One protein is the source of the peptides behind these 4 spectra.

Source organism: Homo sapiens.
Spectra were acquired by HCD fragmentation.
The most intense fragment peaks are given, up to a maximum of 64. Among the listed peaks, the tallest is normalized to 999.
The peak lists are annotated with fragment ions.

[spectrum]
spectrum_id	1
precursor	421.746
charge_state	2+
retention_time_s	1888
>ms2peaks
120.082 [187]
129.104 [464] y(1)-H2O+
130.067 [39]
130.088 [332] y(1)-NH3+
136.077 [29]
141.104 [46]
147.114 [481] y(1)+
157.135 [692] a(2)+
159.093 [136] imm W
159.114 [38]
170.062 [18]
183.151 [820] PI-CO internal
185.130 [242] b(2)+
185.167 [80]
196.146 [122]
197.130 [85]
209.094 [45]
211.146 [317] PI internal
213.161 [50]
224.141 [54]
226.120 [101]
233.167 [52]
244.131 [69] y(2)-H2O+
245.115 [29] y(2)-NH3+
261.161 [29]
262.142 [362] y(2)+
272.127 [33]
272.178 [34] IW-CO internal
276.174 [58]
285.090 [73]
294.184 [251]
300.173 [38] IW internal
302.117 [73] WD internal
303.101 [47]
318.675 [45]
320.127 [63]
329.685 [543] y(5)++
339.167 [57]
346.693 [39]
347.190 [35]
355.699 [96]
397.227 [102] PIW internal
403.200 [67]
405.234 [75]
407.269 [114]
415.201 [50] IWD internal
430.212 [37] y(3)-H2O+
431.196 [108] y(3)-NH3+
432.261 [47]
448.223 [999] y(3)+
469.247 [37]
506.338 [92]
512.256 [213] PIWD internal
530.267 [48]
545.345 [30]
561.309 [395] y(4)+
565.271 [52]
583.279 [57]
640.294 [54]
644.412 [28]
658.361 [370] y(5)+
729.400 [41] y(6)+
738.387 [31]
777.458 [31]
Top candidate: LAPIWDK
Assignment confidence: 99%
Alternative assignments: n/a

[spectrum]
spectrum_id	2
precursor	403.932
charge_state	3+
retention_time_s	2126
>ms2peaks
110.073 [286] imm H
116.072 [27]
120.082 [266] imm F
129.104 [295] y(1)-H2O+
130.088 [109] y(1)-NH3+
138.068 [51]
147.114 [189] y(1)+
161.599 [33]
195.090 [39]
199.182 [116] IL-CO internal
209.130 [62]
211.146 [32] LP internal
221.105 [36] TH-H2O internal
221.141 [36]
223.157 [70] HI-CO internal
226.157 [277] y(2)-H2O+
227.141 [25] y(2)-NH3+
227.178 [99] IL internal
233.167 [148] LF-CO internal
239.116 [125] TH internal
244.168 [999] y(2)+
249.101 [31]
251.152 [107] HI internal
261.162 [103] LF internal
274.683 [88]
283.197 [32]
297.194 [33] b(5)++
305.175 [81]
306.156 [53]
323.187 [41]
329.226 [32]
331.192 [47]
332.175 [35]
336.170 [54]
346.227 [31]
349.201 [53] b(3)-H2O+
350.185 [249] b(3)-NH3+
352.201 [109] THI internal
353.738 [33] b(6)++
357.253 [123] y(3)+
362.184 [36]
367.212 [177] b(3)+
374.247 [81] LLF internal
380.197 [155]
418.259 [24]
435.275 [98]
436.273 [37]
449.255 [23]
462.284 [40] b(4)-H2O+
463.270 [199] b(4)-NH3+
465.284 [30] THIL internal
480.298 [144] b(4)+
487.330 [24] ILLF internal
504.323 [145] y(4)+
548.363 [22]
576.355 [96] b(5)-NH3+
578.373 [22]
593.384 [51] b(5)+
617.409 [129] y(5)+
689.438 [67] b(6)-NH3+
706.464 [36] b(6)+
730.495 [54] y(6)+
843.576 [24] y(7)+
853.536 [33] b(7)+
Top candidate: KTHILLFLPK
Assignment confidence: 99%
Alternative assignments: n/a

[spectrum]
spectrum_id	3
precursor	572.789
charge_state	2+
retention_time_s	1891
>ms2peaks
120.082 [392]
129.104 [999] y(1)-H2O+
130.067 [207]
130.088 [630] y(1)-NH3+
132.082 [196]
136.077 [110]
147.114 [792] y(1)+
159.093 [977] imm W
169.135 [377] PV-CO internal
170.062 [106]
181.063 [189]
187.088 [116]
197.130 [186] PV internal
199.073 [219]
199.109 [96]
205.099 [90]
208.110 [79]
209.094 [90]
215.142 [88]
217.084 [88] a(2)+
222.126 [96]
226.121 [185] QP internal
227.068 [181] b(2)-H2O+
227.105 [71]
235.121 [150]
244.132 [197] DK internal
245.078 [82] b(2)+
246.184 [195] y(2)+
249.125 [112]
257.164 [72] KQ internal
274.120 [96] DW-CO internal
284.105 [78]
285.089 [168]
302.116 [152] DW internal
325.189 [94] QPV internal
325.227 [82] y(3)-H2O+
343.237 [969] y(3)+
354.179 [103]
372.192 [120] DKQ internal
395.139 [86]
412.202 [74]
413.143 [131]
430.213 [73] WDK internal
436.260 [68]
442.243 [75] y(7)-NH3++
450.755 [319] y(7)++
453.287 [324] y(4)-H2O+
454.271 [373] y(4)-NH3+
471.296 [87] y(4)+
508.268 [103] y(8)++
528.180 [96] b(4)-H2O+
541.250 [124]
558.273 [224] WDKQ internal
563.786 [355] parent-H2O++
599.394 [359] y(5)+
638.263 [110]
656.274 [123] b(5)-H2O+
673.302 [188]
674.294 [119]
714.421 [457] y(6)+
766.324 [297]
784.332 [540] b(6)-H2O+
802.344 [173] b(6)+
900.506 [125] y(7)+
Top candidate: EDWDKQPVK
Assignment confidence: 99%
Alternative assignments: n/a

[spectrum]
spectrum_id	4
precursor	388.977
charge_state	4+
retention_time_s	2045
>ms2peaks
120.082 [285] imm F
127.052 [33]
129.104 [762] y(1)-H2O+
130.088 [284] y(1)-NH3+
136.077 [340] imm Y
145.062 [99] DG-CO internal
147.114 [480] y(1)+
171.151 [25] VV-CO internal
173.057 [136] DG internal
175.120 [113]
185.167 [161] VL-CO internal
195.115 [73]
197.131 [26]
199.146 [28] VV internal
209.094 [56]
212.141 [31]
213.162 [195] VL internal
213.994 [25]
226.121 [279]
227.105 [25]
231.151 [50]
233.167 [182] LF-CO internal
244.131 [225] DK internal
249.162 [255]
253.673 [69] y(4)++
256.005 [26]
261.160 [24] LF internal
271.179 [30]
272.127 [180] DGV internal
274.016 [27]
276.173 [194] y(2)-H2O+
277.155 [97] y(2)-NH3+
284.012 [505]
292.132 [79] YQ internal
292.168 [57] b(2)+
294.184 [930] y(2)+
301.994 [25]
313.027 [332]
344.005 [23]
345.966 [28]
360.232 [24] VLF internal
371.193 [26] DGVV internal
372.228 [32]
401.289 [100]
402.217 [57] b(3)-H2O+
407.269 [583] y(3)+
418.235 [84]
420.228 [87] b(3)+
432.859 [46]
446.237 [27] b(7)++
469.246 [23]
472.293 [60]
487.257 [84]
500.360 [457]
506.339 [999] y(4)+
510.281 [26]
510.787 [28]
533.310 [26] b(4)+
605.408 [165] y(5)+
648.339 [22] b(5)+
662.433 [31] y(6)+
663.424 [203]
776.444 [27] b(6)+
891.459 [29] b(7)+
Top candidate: KYQLDKDGVVLFK
Assignment confidence: 99%
Alternative assignments: n/a

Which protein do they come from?
Protein disulfide-isomerase (P4HB, P07237).

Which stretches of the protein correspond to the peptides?
KYQLDKDGVVLFK (195-207), KTHILLFLPK (254-263), EDWDKQPVK (362-370), LAPIWDK (403-409).

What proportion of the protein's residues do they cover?
39 of the 508 residues, or 8%.